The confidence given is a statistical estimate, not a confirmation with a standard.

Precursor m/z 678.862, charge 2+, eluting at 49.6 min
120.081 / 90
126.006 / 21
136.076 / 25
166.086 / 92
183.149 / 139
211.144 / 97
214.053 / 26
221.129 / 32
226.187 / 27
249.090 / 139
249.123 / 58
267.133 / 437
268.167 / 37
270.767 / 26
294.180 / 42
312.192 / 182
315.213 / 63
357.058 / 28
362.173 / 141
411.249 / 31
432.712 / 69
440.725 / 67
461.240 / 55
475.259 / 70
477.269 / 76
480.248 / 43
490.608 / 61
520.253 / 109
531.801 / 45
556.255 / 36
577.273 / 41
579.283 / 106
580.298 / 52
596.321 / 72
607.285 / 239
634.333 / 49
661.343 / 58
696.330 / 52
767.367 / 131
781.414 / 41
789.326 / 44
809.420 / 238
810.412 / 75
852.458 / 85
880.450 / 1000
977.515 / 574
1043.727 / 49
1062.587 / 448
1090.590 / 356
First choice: LPREPSEAPITF
Confidence in the match: 99%
Chemical formula: C62H97N15O19
Source protein: Protein ecdysoneless homolog (ECD, O95905)
Position in protein: 472-483
Observed mass: 1355.709 Da
Order not fixed by the main ion series: L1-P2, R3-E7
Peak annotations:
- imm F, 120.081
- y1, 166.086
- a2, 183.149
- b2, 211.144
- y2-H2O, 249.123
- y2, 267.133
- internal-PIT-H2O, 294.180
- internal-PIT, 312.192
- b8++, 440.725
- y4, 477.269
- b9-H2O++, 480.248
- b11++, 596.321
- internal-PREPSE, 696.330
- a7, 781.414
- b7, 809.420
- a8, 852.458
- b8, 880.450
- b9, 977.515
- a10, 1062.587
- b10, 1090.590

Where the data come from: The sample is from Homo sapiens. Keep in mind that nobody digested this sample with a protease before measuring it. Recorded on Q Exactive.